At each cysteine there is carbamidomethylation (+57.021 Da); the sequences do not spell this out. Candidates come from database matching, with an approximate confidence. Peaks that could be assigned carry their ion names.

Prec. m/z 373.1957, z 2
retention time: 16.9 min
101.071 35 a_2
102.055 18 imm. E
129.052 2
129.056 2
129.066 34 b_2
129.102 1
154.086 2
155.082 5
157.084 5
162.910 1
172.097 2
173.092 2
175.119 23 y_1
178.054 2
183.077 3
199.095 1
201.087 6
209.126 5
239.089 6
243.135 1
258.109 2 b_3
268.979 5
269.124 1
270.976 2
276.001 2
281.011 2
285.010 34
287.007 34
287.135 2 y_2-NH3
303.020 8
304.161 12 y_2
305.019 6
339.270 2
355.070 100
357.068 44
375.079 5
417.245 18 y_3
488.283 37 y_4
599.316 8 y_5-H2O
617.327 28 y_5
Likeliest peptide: GAEALER (99%)
Mods: none
Mass error: +0.3 ppm
Share of listed intensity explained: 43%
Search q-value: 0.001
Measured neutral mass: 744.377 Da
Specificity: one end was not made by the enzyme
Order not shown by the fragments: G1-A2

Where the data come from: The study's record names Homo sapiens and Mus musculus. Conditions of this sample: material: cerebrospinal fluid. Protease used: trypsin. The measurements used Q Exactive as the mass spectrometer and HCD for fragmentation.